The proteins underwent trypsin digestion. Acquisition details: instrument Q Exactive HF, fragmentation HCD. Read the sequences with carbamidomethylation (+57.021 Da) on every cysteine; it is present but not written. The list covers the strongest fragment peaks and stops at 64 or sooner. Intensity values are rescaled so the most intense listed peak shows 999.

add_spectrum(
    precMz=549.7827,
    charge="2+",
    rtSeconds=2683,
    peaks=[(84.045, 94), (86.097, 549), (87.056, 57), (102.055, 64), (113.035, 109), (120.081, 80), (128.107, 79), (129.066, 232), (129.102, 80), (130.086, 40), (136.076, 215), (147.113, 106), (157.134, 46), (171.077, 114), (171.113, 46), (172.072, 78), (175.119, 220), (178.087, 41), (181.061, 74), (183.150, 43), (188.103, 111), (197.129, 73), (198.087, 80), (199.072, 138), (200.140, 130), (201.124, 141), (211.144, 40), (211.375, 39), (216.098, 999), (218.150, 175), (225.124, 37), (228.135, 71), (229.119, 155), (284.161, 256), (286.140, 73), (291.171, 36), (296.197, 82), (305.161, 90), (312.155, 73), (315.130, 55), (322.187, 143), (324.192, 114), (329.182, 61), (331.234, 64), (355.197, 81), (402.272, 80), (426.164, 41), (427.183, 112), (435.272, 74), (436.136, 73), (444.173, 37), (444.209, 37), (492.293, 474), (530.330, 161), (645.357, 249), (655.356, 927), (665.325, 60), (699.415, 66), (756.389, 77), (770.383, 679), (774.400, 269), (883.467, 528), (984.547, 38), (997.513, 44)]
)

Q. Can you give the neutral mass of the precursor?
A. Mass (neutral) 1097.551 Da, computed as (m/z − 1.00728) × 2.

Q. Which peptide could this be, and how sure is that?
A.
  TNLDYGIFR (confidence 99%)

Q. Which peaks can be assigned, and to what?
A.
ion	m/z
imm(L/I)	86.10
imm(N)	87.06
imm(F)	120.08
imm(Y)	136.08
int. GI	171.11
y1	175.12
a2	188.10
b2-H2O	198.09
b2-NH3	199.07
int. NL-CO	200.14
int. LD-CO	201.12
b2	216.10
int. NL	228.14
int. LD	229.12
y2-NH3	305.16
b3-NH3	312.16
y2	322.19
b3	329.18
b4-NH3	427.18
y3	435.27
b4	444.21
y4	492.29
y5	655.36
y6	770.38
y7	883.47
y8	997.51

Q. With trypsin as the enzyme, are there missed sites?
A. No, none.